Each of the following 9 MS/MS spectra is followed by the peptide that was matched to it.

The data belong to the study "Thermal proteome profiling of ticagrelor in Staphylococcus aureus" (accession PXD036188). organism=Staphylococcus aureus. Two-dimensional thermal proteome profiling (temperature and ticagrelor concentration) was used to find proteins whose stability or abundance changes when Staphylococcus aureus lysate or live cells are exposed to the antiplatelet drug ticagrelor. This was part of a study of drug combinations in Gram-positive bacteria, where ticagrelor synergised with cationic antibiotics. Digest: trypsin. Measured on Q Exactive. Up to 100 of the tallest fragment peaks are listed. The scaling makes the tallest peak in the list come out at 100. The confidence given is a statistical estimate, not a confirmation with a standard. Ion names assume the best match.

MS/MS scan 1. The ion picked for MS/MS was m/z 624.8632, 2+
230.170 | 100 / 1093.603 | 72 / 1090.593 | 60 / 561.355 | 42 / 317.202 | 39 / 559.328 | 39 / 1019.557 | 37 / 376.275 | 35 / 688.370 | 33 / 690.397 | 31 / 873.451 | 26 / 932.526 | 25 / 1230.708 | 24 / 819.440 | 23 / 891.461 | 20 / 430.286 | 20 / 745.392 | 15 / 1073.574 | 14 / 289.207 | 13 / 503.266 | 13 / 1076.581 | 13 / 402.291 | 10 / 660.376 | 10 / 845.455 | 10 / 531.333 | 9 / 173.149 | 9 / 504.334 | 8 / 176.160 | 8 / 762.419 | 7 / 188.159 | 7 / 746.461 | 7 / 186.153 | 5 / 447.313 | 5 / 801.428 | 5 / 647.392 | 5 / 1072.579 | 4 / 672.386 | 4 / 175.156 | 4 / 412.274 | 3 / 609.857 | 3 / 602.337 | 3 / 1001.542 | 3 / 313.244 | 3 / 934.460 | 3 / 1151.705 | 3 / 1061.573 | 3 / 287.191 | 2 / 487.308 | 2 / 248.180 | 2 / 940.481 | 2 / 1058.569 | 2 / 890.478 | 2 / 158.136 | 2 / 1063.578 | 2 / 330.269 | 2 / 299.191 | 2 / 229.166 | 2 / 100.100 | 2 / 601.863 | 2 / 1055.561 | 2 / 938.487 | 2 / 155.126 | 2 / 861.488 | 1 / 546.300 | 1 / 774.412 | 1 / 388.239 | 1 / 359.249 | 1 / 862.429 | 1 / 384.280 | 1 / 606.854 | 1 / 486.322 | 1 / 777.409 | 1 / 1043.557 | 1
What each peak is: 230.170 = tag ion, 561.355 = y3, 317.202 = b1, 559.328 = b3, 376.275 = y1, 688.370 = b4, 690.397 = y4, 873.451 = b6, 932.526 = y6, 819.440 = y5, 430.286 = b2, 745.392 = b5, 289.207 = a1, 402.291 = a2, 660.376 = a4, 845.455 = a6, 531.333 = a3, 504.334 = y2, 801.428 = y5-H2O, 672.386 = y4-H2O, 412.274 = b2-H2O, 487.308 = y2-NH3, 359.249 = y1-NH3, 486.322 = y2-H2O
Ranked matches:
1. (+229.16)-SLEEGQK(+229.16) [0.99]
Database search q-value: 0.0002

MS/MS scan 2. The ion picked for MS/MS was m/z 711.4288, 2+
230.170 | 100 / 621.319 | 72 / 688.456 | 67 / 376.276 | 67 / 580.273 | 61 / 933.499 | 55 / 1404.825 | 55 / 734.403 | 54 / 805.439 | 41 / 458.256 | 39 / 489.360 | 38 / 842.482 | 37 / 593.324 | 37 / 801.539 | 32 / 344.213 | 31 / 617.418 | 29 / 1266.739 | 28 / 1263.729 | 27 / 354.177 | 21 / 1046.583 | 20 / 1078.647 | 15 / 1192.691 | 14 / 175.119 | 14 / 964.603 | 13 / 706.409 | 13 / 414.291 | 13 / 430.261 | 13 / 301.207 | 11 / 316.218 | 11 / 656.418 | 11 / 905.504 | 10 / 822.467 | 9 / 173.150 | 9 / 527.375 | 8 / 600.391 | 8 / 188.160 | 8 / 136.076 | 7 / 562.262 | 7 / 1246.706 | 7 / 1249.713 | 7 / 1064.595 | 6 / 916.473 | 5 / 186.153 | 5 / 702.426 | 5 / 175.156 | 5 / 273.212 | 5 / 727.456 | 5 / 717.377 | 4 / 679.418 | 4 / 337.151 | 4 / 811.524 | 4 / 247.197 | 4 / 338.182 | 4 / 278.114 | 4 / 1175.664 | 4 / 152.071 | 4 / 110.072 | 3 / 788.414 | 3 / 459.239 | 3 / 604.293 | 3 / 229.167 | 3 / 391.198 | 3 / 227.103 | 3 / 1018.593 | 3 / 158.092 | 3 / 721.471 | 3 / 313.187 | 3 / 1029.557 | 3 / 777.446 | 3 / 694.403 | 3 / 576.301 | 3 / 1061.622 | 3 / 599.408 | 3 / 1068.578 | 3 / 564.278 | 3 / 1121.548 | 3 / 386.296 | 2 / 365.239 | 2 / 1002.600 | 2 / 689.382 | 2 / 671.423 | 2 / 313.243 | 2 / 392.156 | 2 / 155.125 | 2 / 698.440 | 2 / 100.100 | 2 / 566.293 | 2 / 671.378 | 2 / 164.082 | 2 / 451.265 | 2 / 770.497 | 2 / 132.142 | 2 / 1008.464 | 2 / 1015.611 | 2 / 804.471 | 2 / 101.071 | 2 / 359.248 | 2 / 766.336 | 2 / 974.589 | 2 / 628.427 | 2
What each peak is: 230.170 = tag ion, 621.319 = b3, 688.456 = y4, 376.276 = y1, 933.499 = b6, 734.403 = b4, 805.439 = b5, 458.256 = b2, 489.360 = y2, 593.324 = a3, 801.539 = y5, 344.213 = b1, 617.418 = y3, 1046.583 = b7, 1078.647 = y7, 964.603 = y6, 706.409 = a4, 430.261 = a2, 316.218 = a1, 905.504 = a6, 600.391 = y3-NH3, 136.076 = Imm-Y, 916.473 = b6-NH3, 702.426 = precursor-H2O(2+), 717.377 = b4-NH3, 278.114 = internal NY, 788.414 = b5-NH3, 604.293 = b3-NH3, 391.198 = internal NYI, 1018.593 = a7, 313.187 = internal IAQ, 1029.557 = b7-NH3, 777.446 = a5, 1061.622 = y7-NH3, 599.408 = y3-H2O, 671.423 = y4-NH3, 101.071 = Imm-Q, 359.248 = y1-NH3
Ranked matches:
1. (+229.16)-NNYIAQIK(+229.16) [0.99]
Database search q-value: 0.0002

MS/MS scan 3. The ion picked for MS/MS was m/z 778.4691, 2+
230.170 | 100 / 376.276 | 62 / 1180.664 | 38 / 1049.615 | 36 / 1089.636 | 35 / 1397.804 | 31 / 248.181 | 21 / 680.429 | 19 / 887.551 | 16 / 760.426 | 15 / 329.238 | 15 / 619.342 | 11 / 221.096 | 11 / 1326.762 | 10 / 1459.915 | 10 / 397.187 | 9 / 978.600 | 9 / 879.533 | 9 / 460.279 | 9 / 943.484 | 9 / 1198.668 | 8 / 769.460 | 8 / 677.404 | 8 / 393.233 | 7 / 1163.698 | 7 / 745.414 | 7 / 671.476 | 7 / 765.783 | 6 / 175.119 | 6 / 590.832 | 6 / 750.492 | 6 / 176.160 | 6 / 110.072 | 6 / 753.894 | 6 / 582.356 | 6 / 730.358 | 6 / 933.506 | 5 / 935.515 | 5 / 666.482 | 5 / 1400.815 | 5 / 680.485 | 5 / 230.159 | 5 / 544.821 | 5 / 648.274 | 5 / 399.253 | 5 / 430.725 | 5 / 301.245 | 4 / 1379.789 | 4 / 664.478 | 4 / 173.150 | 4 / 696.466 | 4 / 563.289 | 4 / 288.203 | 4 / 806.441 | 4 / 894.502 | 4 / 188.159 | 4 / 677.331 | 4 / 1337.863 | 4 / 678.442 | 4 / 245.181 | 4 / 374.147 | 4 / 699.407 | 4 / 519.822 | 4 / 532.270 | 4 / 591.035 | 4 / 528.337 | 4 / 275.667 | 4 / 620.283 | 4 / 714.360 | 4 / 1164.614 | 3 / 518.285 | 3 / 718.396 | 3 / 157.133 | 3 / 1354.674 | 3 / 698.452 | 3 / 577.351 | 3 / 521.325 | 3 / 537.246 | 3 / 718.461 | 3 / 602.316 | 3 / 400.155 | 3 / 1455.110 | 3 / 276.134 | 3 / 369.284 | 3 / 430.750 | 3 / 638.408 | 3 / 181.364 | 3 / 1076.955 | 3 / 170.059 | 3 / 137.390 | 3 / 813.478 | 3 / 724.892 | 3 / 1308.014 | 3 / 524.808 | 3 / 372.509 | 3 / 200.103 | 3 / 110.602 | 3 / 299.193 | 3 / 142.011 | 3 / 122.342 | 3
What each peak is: 230.170 = tag ion, 376.276 = y1, 1180.664 = b6, 978.600 = b4, 879.533 = b3, 769.460 = precursor-H2O(2+), 677.404 = y4, 393.233 = b1, 1163.698 = y6, 590.832 = b6(2+), 750.492 = b2, 582.356 = y6(2+), 806.441 = y5, 524.808 = b5-NH3(2+)
Ranked matches:
1. (+229.16)-YK(+229.16)EVSDK(+229.16) [0.90]
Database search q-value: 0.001

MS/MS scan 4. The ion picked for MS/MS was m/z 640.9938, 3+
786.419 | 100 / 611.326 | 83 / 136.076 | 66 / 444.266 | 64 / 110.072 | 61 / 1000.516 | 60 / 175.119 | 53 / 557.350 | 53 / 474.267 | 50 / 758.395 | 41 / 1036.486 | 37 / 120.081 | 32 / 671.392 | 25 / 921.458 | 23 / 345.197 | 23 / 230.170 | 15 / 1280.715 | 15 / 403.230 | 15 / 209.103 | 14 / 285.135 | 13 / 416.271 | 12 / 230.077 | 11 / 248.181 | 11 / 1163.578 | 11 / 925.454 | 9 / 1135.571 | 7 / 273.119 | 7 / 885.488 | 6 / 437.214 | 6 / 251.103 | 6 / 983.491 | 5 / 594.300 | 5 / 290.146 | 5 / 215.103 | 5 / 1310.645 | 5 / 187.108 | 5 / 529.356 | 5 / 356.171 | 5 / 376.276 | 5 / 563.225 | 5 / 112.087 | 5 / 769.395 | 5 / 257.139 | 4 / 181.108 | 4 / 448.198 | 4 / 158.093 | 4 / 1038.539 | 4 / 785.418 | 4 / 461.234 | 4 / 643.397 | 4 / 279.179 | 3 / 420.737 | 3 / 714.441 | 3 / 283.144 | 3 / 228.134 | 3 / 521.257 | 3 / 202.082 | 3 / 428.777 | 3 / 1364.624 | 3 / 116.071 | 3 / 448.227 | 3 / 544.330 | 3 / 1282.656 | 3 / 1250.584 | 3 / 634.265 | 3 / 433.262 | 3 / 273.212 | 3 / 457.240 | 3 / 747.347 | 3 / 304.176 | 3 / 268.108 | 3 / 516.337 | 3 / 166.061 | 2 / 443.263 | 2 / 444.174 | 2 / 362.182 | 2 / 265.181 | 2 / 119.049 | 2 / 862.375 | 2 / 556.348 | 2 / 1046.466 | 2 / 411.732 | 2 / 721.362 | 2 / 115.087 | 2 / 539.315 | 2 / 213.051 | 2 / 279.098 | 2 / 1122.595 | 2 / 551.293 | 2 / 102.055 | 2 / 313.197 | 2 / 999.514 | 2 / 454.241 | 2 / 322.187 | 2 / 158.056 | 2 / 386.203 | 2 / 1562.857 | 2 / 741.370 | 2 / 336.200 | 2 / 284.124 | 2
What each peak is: 786.419 = b5, 611.326 = y5, 136.076 = Imm-Y, 444.266 = b2, 110.072 = Imm-H, 1000.516 = b7, 175.119 = y1, 557.350 = b3, 474.267 = y4, 758.395 = y6, 1036.486 = y8, 120.081 = Imm-F, 671.392 = b4, 921.458 = y7, 345.197 = b1, 230.170 = tag ion, 403.230 = y3, 209.103 = internal HA, 285.135 = internal FH, 416.271 = a2, 230.077 = internal ND, 1163.578 = b8, 273.119 = y2-NH3, 885.488 = b6, 437.214 = internal HALD, 251.103 = internal DY-CO, 983.491 = b7-NH3, 594.300 = y5-NH3, 290.146 = y2, 215.103 = internal DV, 1310.645 = b9, 187.108 = internal DV-CO, 529.356 = a3, 356.171 = internal FHA, 563.225 = internal DYFH, 112.087 = Imm-R-NH3, 769.395 = b5-NH3, 257.139 = internal FH-CO, 181.108 = internal HA-CO, 448.198 = internal YFH, 158.093 = y1-NH3, 461.234 = y7(2+), 643.397 = a4, 228.134 = internal IN, 202.082 = internal ND-CO, 1364.624 = y11, 1282.656 = a9, 1250.584 = y10, 457.240 = y4-NH3, 444.174 = internal NDVD, 279.098 = internal DY, 322.187 = internal HAL, 386.203 = y3-NH3, 741.370 = y6-NH3
Ranked matches:
1. (+229.16)-DVINDVDYFHALDR [0.99]
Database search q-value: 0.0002

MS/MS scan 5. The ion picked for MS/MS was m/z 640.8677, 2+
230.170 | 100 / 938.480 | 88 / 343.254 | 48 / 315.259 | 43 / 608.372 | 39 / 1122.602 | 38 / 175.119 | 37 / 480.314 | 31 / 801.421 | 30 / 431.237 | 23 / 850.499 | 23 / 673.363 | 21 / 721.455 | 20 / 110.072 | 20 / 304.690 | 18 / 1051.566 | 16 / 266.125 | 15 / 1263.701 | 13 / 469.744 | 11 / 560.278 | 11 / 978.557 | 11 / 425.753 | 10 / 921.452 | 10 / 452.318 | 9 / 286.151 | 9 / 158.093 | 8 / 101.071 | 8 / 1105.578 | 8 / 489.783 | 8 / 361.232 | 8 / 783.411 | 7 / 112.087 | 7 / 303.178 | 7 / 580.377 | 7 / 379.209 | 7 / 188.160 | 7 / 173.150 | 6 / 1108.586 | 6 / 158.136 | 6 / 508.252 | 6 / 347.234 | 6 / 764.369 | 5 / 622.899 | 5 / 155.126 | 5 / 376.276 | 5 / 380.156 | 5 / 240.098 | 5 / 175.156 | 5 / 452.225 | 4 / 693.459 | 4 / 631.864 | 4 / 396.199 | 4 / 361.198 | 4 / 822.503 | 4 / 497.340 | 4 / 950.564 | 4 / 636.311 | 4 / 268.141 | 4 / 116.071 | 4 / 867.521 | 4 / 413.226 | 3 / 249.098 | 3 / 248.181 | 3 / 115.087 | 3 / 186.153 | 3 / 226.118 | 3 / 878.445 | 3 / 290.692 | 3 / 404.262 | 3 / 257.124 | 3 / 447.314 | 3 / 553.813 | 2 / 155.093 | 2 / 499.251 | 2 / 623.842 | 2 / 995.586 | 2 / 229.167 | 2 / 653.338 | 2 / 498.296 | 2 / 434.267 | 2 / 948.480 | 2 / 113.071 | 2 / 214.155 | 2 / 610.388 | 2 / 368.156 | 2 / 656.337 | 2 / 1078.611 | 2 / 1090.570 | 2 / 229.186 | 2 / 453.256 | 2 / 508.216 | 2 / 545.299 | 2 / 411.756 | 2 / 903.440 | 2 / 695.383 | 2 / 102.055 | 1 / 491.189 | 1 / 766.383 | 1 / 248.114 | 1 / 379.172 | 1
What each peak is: 230.170 = tag ion, 938.480 = y7, 343.254 = b1, 315.259 = a1, 608.372 = b3, 175.119 = y1, 480.314 = b2, 801.421 = y6, 431.237 = y3, 850.499 = b5, 673.363 = y5, 721.455 = b4, 110.072 = Imm-H, 266.125 = internal HQ, 469.744 = y7(2+), 560.278 = y4, 978.557 = b6, 425.753 = b5(2+), 921.452 = y7-NH3, 452.318 = a2, 286.151 = y2-NH3, 158.093 = y1-NH3, 101.071 = Imm-Q, 489.783 = b6(2+), 361.232 = b4(2+), 783.411 = y6-H2O, 112.087 = Imm-R-NH3, 303.178 = y2, 580.377 = a3, 379.209 = internal HQI, 508.252 = internal HQIE, 693.459 = a4, 631.864 = precursor-H2O(2+), 822.503 = a5, 950.564 = a6, 413.226 = y3-H2O, 257.124 = internal QQ, 553.813 = b7(2+), 499.251 = internal QIEQ, 656.337 = y5-NH3, 545.299 = b7-NH3(2+), 102.055 = Imm-E
Ranked matches:
1. (+229.16)-IHQIEQQR [0.99]
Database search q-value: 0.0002

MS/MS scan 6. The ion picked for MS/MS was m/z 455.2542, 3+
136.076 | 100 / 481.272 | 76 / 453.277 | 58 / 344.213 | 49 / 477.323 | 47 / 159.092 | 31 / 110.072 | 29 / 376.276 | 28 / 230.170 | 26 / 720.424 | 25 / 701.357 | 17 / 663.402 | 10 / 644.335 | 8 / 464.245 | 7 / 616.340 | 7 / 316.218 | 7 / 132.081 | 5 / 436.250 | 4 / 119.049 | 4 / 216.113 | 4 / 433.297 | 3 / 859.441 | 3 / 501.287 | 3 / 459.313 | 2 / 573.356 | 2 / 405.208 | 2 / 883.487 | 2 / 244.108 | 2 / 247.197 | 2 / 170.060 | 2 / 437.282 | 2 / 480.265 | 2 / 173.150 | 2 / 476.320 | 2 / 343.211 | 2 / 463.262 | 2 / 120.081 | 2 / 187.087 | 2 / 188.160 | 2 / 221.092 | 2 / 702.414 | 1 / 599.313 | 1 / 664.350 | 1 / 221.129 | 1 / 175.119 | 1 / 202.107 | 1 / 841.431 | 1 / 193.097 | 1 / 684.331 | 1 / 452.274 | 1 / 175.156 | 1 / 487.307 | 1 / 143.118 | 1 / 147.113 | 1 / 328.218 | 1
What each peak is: 136.076 = Imm-Y, 481.272 = b2, 453.277 = a2, 344.213 = b1, 477.323 = y2, 159.092 = Imm-W, 110.072 = Imm-H, 376.276 = y1, 230.170 = tag ion, 720.424 = y4, 701.357 = b4, 663.402 = y3, 644.335 = b3, 464.245 = b2-NH3, 616.340 = a3, 316.218 = a1, 216.113 = internal GW-CO, 459.313 = y2-H2O, 883.487 = y5, 244.108 = internal GW, 463.262 = b2-H2O, 221.092 = internal YG, 702.414 = y4-H2O, 193.097 = internal YG-CO, 684.331 = b4-NH3
Ranked matches:
1. (+229.16)-NHYGWTK(+229.16) [0.99]
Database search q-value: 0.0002

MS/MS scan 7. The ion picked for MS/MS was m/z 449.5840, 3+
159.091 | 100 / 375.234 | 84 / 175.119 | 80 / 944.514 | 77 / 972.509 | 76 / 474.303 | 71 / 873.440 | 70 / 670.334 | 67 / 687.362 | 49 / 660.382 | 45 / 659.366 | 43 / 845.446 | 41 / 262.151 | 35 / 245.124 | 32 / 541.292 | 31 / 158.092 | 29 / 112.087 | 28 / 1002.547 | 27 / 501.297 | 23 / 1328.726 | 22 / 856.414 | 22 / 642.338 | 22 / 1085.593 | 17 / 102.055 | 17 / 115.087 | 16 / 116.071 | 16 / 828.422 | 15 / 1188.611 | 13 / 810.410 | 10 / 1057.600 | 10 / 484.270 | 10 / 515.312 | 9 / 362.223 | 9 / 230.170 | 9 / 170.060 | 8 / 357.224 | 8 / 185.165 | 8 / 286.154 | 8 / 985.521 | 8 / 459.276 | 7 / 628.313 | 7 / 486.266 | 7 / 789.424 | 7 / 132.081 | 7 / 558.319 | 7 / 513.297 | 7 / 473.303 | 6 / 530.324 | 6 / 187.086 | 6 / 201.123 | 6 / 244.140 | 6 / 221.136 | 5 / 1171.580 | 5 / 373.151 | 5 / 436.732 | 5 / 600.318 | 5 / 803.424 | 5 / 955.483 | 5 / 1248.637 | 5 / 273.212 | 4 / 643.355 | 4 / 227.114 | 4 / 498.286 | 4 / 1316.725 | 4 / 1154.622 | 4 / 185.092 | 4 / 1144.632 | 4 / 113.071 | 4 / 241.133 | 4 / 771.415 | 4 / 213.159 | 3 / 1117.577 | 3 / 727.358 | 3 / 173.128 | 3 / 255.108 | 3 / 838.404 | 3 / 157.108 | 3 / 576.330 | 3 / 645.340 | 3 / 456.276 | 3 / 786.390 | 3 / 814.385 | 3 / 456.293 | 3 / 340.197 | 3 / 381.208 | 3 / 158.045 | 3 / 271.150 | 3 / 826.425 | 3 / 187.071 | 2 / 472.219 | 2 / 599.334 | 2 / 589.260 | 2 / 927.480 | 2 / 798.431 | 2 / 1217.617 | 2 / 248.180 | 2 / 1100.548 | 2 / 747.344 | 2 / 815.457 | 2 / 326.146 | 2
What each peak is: 159.091 = Imm-W, 375.234 = y3, 175.119 = y1, 944.514 = a6, 972.509 = b6, 474.303 = y4, 873.440 = b5, 670.334 = b4-NH3, 687.362 = b4, 660.382 = y5, 659.366 = a4, 845.446 = a5, 262.151 = y2, 245.124 = y2-NH3, 541.292 = b3-NH3, 158.092 = y1-NH3, 112.087 = Imm-R-NH3, 1002.547 = y8, 501.297 = b2, 856.414 = b5-NH3, 1085.593 = b7, 102.055 = Imm-E, 1057.600 = a7, 484.270 = b2-NH3, 230.170 = tag ion, 357.224 = y3-H2O, 185.165 = internal VI-CO, 286.154 = internal WV, 985.521 = y8-NH3, 789.424 = y6, 558.319 = b3, 473.303 = a2, 530.324 = a3, 201.123 = internal IS, 244.140 = y2-H2O, 373.151 = internal GEW, 955.483 = b6-NH3, 643.355 = y5-NH3, 1154.622 = b8-H2O, 771.415 = y6-H2O, 213.159 = internal VI, 173.128 = internal IS-CO, 157.108 = y1-H2O, 456.293 = y4-H2O, 271.150 = b3-NH3(2+), 187.071 = internal GE, 472.219 = internal GEWV
Ranked matches:
1. (+229.16)-DRGEWVISR [0.99]
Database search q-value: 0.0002

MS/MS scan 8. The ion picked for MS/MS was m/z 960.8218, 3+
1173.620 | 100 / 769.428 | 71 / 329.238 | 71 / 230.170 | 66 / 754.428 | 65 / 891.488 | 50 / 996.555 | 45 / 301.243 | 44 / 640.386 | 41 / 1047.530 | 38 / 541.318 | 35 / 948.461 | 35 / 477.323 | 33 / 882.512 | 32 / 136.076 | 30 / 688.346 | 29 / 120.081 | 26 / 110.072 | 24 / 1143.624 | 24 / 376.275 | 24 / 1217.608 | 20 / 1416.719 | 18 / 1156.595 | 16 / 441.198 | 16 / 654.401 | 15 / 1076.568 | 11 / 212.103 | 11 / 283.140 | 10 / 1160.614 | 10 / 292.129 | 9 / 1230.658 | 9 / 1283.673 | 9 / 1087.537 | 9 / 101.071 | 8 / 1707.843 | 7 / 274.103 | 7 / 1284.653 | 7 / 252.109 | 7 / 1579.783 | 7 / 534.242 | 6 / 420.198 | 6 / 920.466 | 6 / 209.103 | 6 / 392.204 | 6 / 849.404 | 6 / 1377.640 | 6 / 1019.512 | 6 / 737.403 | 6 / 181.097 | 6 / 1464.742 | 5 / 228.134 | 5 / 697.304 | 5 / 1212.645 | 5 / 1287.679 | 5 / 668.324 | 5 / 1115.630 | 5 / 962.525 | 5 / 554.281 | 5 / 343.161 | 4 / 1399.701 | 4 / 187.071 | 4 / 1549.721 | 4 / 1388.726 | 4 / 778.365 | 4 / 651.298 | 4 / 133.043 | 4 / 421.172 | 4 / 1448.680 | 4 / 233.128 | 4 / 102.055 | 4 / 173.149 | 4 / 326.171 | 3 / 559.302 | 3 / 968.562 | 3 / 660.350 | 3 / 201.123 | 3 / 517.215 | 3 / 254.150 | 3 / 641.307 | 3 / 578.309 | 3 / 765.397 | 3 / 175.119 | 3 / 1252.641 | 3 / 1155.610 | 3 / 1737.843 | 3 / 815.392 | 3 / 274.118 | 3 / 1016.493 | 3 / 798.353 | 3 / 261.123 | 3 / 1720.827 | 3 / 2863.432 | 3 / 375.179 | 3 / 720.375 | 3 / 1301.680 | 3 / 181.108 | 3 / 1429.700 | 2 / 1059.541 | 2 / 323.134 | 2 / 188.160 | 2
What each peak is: 1173.620 = y8, 769.428 = b5, 329.238 = b1, 230.170 = tag ion, 754.428 = y4, 891.488 = y5, 996.555 = b7, 301.243 = a1, 640.386 = y3, 541.318 = b3, 477.323 = y2, 882.512 = b6, 136.076 = Imm-Y, 120.081 = Imm-F, 110.072 = Imm-H, 1143.624 = b8, 376.275 = y1, 1416.719 = b11, 1156.595 = y8-NH3, 441.198 = internal PDID, 654.401 = b4, 1076.568 = y7, 212.103 = internal PN, 283.140 = internal PNA, 292.129 = internal YQ, 1230.658 = b9, 1283.673 = y9-H2O, 101.071 = Imm-Q, 1707.843 = b13, 274.103 = internal SGE, 1284.653 = y9-NH3, 252.109 = internal HN, 1579.783 = b12, 534.242 = internal PNAHN, 420.198 = internal PNAH, 209.103 = internal AH, 737.403 = y4-NH3, 1464.742 = y10, 228.134 = internal LN, 697.304 = internal PNAHNY, 1212.645 = b9-H2O, 1287.679 = b10, 668.324 = internal PDIDLN, 1115.630 = a8, 962.525 = y6, 554.281 = internal PDIDL, 343.161 = internal DLN, 1399.701 = b11-NH3, 187.071 = internal GE, 1388.726 = a11, 421.172 = internal EYQ, 102.055 = Imm-E, 326.171 = internal PDI, 968.562 = a7, 578.309 = y8-H2O(2+), 1155.610 = y8-H2O, 1737.843 = y13, 1301.680 = y9, 181.108 = internal AH-CO, 1059.541 = y7-NH3
Ranked matches:
1. (+229.16)-VPDIDLNFSGEYQPNAHNYTK(+229.16) [0.99]
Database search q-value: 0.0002

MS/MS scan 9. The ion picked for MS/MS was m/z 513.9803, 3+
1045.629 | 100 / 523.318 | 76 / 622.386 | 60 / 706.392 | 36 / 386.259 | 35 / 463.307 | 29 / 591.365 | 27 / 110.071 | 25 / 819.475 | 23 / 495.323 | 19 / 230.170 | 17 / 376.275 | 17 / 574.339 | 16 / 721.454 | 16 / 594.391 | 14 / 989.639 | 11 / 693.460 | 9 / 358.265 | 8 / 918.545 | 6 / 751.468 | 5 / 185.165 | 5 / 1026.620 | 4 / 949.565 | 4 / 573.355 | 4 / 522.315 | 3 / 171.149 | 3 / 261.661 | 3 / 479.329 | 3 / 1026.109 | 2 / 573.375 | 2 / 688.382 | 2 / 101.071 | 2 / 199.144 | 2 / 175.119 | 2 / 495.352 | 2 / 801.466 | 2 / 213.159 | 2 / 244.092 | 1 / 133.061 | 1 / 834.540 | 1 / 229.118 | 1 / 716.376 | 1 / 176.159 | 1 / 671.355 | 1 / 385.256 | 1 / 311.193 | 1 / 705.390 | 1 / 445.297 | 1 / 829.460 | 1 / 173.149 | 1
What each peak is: 523.318 = b3, 622.386 = b4, 706.392 = y4, 386.259 = b2, 463.307 = y2, 591.365 = y3, 110.071 = Imm-H, 819.475 = y5, 495.323 = a3, 230.170 = tag ion, 376.275 = y1, 574.339 = y3-NH3, 721.454 = b5, 594.391 = a4, 693.460 = a5, 358.265 = a2, 918.545 = y6, 185.165 = internal VI-CO, 949.565 = b7, 573.355 = y3-H2O, 171.149 = internal VV-CO, 688.382 = y4-H2O, 101.071 = Imm-Q, 199.144 = internal VV, 801.466 = y5-H2O, 213.159 = internal VI, 244.092 = internal DQ, 834.540 = b6, 229.118 = internal ID, 445.297 = y2-H2O
Ranked matches:
1. (+229.16)-GVHVVIDQSK(+229.16) [0.99]
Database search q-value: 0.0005